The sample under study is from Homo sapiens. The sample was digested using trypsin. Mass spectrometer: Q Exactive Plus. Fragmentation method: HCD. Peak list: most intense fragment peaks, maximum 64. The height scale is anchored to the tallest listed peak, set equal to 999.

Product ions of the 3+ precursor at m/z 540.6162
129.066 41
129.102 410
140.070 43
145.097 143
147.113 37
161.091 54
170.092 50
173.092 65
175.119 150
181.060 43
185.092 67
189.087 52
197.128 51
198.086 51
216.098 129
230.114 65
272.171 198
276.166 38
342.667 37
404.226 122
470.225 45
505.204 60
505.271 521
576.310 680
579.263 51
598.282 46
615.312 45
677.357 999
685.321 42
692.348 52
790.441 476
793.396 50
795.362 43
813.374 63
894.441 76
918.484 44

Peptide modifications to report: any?
No reportable modification.

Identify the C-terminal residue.
It is arginine (R).

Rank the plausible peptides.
{"QTKEQSQLTATQTR": "very strong, 99%"}

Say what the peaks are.
677.357,y6
576.310,y5
505.271,y4
790.441,y7
175.119,y1
145.097,internal-TA-CO
216.098,internal-QS
404.226,y3
173.092,internal-TA
230.114,b2
813.374,b7-NH3
198.086,internal-QS-H2O
598.282,b5-NH3
615.312,b5
470.225,b4-NH3
685.321,b6-NH3
276.166,y2
342.667,b6-H2O++

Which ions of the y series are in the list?
y1, y2, y3, y4, y5, y6 and y7.

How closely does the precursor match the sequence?
-0.4 ppm, based on a calculated m/z of 540.6164.

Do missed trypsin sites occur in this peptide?
The count is 1, after K3.

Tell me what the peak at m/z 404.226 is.
The peak at m/z 404.226 is the ion y3, which here means the last 3 residues (QTR), charge 1+.